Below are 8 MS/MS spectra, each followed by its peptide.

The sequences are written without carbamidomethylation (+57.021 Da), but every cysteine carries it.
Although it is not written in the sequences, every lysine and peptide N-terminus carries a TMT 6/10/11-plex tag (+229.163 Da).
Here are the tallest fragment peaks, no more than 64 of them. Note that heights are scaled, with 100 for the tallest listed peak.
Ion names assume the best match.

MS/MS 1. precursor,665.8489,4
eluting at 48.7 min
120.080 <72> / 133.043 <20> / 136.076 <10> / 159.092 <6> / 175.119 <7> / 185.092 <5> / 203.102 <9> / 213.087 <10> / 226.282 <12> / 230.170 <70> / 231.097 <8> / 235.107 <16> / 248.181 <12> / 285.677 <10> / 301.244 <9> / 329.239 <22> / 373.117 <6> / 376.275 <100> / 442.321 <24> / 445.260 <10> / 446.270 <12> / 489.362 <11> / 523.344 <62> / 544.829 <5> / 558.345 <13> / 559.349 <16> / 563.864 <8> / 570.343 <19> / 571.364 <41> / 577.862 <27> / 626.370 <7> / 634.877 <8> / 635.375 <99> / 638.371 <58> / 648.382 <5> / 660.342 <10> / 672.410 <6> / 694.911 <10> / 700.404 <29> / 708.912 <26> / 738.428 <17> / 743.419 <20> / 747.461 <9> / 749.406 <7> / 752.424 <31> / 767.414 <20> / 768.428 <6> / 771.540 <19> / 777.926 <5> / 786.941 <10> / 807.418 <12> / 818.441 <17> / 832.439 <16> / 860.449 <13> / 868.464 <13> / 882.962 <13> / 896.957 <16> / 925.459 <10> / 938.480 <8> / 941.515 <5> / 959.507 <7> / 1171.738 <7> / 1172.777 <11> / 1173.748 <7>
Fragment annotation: 120.08: immonium F | 133.04: immonium C(cam) | 203.10: int(ET-CO) | 213.09: int(ET-H2O) | 230.17: intact tag | 231.10: int(ET) | 235.11: int(FS) | 301.24: a(1) | 329.24: b(1) | 376.28: y(1) | 442.32: b(2) | 523.34: y(2) | 570.34: int(PKD) | 571.36: b(3) | 577.86: b(6) 2+ | 626.37: b(7)-H2O 2+ | 635.38: b(7) 2+ | 638.37: y(3) | 672.41: a(4) | 700.40: b(4) | 708.91: b(8) 2+ | 743.42: b(9)-H2O 2+ | 749.41: y(4)-H2O | 752.42: b(9) 2+ | 767.41: y(4) | 832.44: b(10) 2+ | 868.46: y(5) | 896.96: b(11) 2+ | 938.48: b(12)-H2O 2+
Call: VLEEPKDFSCETEDFK
Confidence: high
Protein: Oncostatin-M-specific receptor subunit beta (OSMR, Q99650) | Precursor neutral mass: 2659.366 Da | Order taken from the database: P5-K6

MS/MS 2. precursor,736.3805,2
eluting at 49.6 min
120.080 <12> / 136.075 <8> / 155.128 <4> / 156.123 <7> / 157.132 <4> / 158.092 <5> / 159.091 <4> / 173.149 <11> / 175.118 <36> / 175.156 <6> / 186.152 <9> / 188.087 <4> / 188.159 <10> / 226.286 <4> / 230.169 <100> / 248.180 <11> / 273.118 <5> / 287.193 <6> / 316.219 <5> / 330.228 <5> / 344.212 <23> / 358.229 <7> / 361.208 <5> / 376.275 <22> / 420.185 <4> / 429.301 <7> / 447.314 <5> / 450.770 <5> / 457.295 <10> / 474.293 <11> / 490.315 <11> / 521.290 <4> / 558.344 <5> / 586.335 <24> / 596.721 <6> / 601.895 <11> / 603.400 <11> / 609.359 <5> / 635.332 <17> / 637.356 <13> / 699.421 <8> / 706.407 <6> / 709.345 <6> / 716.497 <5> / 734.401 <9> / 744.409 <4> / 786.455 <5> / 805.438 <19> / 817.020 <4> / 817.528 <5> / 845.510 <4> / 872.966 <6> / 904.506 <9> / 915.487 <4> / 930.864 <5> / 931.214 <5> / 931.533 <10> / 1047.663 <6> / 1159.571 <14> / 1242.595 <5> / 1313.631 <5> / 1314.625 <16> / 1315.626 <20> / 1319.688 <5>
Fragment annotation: 120.08: immonium F | 136.08: immonium Y | 158.09: y(1)-NH3 | 175.12: y(1) | 230.17: intact tag | 273.12: y(2)-NH3 | 287.19: b(1) | 358.23: b(2) | 420.19: y(3)-NH3 | 521.29: b(3) | 635.33: b(4) | 706.41: a(5) | 734.40: b(5) | 805.44: b(6) | 904.51: b(7)
Call: GAYNVAVMFDR
Confidence: high
Protein: Zinc finger SWIM domain-containing protein 8 (ZSWIM8, A7E2V4) | Precursor neutral mass: 1470.746 Da | Order taken from the database: M8-D10

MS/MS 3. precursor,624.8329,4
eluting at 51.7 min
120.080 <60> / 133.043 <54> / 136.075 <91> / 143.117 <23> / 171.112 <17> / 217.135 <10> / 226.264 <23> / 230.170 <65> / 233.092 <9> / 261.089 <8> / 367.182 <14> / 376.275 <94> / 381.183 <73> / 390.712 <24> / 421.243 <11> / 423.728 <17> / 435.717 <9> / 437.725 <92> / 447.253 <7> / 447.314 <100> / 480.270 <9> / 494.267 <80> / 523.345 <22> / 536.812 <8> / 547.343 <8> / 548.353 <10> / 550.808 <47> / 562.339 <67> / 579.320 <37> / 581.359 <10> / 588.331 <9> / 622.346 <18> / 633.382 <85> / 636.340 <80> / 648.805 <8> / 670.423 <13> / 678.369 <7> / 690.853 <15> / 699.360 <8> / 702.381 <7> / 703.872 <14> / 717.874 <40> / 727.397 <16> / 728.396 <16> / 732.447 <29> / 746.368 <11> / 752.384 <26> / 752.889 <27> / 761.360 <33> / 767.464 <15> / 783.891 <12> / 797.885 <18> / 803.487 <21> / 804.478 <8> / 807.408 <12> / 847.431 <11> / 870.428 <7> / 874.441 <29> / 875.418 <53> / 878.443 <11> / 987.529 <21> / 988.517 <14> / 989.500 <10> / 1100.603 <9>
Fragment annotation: 133.04: immonium C(cam) | 136.08: immonium Y | 143.12: int(LG-CO) | 171.11: int(LG) | 230.17: intact tag | 376.28: y(1) | 381.18: b(4) 2+ | 437.73: b(5) 2+ | 447.31: y(2) | 494.27: b(6) 2+ | 550.81: b(7) 2+ | 562.34: y(3) | 579.32: b(8) 2+ | 633.38: y(4) | 636.34: b(9) 2+ | 717.87: b(10) 2+ | 732.45: y(5) | 761.36: b(4) | 797.89: b(11) 2+ | 803.49: y(6) | 847.43: b(12) 2+ | 874.44: b(5) | 987.53: b(6) | 1100.60: b(7)
Call: AYCHILLGNYCVAVADAK
Confidence: high
Protein: Protein SGT1 homolog (SUGT1, Q9Y2Z0) | Precursor neutral mass: 2495.302 Da | Order taken from the database: A1-H4

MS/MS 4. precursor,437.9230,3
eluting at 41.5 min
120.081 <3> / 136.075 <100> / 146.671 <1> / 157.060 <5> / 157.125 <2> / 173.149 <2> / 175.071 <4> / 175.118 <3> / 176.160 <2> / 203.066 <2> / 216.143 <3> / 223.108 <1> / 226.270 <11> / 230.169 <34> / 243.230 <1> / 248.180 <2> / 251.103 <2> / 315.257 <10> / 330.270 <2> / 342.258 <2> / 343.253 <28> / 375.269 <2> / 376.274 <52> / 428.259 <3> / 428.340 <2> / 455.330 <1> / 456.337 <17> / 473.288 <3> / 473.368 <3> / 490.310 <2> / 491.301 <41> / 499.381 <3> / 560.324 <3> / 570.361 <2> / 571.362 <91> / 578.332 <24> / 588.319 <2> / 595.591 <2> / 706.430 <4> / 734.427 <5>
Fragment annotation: 136.08: immonium Y | 175.07: int(SD-CO) | 203.07: int(SD) | 223.11: int(YS-CO) | 230.17: intact tag | 251.10: int(YS) | 315.26: a(1) | 343.25: b(1) | 376.27: y(1) | 428.34: a(2) | 456.34: b(2) | 473.29: y(2)-H2O | 491.30: y(2) | 560.32: y(3)-H2O | 571.36: b(3) | 578.33: y(3) | 706.43: a(4) | 734.43: b(4)
Call: ILDYSDK
Confidence: high
Protein: Leucine-rich repeat-containing protein 40 (LRRC40, Q9H9A6) | Precursor neutral mass: 1310.747 Da | Order taken from the database: none

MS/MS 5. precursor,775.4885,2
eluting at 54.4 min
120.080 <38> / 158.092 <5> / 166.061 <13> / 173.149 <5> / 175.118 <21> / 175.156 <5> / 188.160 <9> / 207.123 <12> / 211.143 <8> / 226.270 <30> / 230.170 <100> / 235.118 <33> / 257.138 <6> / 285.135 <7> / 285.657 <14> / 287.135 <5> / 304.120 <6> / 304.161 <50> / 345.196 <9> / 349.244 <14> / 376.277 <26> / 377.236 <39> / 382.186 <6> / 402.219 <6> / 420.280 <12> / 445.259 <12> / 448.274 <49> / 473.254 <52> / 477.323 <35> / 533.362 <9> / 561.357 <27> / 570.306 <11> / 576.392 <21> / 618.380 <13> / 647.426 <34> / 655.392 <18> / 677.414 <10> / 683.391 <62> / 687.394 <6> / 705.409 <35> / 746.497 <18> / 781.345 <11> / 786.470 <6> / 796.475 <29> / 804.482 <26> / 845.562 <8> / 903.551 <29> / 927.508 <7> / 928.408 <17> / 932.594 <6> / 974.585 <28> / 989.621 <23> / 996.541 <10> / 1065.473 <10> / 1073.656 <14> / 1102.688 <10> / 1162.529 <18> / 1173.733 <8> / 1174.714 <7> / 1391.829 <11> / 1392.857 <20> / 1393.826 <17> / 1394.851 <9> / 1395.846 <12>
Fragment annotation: 120.08: immonium F | 230.17: intact tag | 349.24: a(1) | 376.28: y(1) | 377.24: b(1) | 420.28: a(2) | 448.27: b(2) | 477.32: y(2) | 533.36: a(3) | 561.36: b(3) | 576.39: y(3) | 618.38: b(4) | 647.43: y(4) | 677.41: a(5) | 687.39: b(5)-H2O | 705.41: b(5) | 746.50: y(5) | 786.47: b(6)-H2O | 804.48: b(6) | 845.56: y(6) | 903.55: b(7) | 932.59: y(7) | 974.59: b(8) | 989.62: y(8) | 1073.66: b(9) | 1102.69: y(9) | 1173.73: y(10) | 1174.71: b(10)
Call: FALGSVVAVTK
Confidence: high
Protein: Exosome complex component 10 (EXOSC10, Q01780) | Precursor neutral mass: 1548.962 Da | Order taken from the database: none

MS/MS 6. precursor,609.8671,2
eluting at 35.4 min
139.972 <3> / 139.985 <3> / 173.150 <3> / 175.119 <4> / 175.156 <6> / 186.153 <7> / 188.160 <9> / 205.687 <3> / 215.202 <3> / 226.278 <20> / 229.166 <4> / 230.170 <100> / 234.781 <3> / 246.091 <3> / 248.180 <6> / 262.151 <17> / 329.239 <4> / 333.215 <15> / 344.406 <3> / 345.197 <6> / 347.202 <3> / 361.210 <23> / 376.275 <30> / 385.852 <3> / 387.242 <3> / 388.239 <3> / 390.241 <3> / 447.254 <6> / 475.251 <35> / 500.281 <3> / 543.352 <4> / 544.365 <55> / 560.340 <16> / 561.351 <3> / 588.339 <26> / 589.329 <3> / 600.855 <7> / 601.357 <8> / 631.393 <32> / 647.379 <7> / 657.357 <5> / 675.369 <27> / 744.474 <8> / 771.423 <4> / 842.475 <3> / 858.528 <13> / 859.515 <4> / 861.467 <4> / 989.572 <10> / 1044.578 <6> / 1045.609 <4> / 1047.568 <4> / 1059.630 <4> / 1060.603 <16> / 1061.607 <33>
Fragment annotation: 230.17: intact tag | 333.22: a(1) | 361.21: b(1) | 376.28: y(1) | 447.25: a(2) | 475.25: b(2) | 544.37: y(3) | 560.34: a(3) | 588.34: b(3) | 600.86: precursor-H2O 2+ | 601.36: precursor-NH3 2+ | 631.39: y(4) | 657.36: b(4)-H2O | 675.37: b(4) | 744.47: y(5) | 858.53: y(6)
Call: MNLSPAK
Confidence: fairly high
Protein: Serine protease FAM111B (FAM111B, Q6SJ93) | Precursor neutral mass: 1217.720 Da | Order taken from the database: P5-A6

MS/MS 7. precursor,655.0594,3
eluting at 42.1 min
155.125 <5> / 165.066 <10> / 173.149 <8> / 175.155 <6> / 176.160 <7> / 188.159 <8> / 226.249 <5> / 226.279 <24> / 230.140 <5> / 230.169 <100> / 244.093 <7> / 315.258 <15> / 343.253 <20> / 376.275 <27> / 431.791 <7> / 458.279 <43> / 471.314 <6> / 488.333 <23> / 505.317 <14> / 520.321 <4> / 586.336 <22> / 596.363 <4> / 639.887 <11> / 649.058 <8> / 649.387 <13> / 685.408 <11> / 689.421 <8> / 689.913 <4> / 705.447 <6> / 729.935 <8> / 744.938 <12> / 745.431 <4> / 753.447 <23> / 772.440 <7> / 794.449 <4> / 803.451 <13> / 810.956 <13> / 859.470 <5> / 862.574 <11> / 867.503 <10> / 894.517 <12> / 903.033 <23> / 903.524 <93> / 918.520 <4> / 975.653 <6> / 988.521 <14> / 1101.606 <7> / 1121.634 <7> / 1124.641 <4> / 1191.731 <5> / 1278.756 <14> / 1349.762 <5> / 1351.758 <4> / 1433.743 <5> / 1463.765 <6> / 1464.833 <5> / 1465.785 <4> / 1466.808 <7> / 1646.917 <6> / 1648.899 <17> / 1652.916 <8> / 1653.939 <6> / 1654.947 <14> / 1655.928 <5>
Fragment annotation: 230.17: intact tag | 244.09: int(DQ) | 315.26: a(1) | 343.25: b(1) | 376.28: y(1) | 431.79: y(3) 2+ | 458.28: b(2) | 488.33: y(4) 2+ | 505.32: y(2) | 586.34: b(3) | 596.36: y(6) 2+ | 639.89: y(7) 2+ | 649.06: precursor-H2O 3+ | 649.39: precursor-NH3 3+ | 685.41: b(4) | 689.42: y(8) 2+ | 729.94: b(9) 2+ | 744.94: y(9)-NH3 2+ | 753.45: y(9) 2+ | 772.44: b(5) | 794.45: b(10) 2+ | 810.96: y(10) 2+ | 859.47: b(6) | 862.57: y(3) | 975.65: y(4) | 988.52: b(7) | 1101.61: b(8) | 1191.73: y(6) | 1278.76: y(7)
Call: LDQVSSEIKEK
Confidence: high
Protein: Very-long-chain 3-oxoacyl-CoA reductase (HSD17B12, Q53GQ0) | Precursor neutral mass: 1962.156 Da | Order taken from the database: none

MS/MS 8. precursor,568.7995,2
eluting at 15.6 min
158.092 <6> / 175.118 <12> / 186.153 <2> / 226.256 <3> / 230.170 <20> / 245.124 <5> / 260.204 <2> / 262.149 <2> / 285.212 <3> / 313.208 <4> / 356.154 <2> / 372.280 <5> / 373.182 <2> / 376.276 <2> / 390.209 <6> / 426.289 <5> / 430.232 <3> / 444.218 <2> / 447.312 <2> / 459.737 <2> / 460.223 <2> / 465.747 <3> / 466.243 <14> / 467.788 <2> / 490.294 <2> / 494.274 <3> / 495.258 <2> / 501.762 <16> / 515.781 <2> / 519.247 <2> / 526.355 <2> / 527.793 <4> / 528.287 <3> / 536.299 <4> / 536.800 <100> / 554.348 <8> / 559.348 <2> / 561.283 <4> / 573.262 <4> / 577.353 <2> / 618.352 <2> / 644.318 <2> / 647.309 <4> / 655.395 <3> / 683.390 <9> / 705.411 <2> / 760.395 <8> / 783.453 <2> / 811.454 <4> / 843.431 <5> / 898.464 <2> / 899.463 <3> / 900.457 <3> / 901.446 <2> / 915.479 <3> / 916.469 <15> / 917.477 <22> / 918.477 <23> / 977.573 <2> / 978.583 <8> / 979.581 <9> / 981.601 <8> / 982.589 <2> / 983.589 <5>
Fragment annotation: 158.09: y(1)-NH3 | 175.12: y(1) | 230.17: intact tag | 373.18: y(3)-NH3 | 390.21: y(3) | 426.29: b(2)-CH4SO | 490.29: b(2) | 519.25: y(4) | 536.80: precursor-CH4SO 2+ | 554.35: b(3)-CH4SO | 618.35: b(3) | 647.31: y(5) | 683.39: b(4)-CH4SO | 760.40: y(6) | 843.43: b(5)-H2O
Call: M[+15.9949]LQENTR
Confidence: fairly high
Protein: Transcription initiation factor TFIID subunit 1 (TAF1, P21675) | Precursor neutral mass: 1135.584 Da | Order taken from the database: N5-T6

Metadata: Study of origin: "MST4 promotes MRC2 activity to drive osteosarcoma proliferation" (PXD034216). Species of origin: Homo sapiens. Recorded for this sample: strain: SaOS-2; material: osteosarcoma cells; tmt mix: MST4 overexpression and empty vector control, three replicates each. Proteolysis was carried out with trypsin. MS instrument: Orbitrap Fusion | fragmentation: HCD.